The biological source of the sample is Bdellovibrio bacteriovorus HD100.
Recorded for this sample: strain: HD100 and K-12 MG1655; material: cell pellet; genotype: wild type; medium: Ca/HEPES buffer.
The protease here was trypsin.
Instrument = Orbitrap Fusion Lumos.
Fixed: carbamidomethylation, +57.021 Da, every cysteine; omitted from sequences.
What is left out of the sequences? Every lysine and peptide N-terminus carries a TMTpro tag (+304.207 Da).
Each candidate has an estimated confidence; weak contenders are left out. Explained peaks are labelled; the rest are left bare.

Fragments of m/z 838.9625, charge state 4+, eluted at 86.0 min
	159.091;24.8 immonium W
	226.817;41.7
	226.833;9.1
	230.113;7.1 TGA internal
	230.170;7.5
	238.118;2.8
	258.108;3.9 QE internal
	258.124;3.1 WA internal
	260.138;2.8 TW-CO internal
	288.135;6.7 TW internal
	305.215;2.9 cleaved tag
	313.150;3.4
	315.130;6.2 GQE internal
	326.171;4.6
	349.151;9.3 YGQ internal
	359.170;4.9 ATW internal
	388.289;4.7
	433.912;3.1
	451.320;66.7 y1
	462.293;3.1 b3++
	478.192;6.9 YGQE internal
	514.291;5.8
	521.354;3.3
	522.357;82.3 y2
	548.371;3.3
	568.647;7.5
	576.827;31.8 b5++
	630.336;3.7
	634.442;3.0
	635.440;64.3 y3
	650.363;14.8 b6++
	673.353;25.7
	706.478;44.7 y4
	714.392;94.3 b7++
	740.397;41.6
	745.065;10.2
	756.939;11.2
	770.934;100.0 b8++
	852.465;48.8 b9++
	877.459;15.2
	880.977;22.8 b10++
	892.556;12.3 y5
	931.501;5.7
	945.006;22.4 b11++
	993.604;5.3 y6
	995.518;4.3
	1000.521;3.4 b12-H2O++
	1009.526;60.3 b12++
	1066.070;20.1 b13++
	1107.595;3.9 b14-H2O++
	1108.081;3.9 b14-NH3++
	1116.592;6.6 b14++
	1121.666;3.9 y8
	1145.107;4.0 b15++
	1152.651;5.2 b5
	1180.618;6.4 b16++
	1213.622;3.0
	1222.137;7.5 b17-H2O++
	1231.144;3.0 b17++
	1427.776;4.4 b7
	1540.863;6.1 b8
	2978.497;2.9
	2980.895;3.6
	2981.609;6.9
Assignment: KGENDFQIYGQEITGATWALAK
Probability correct: 99%
Alternative assignments: n/a
Modifications: only the fixed ones
Chemical formula: C134[13C]21H241N31[15N]6O44
Monoisotopic mass: 3351.8285 Da
Precursor mass error: -2.3 ppm
Organism: Bdellovibrio bacteriovorus
Observed mass: 3351.821 Da
Residues whose order the peaks leave open: K1-E3, N4-D5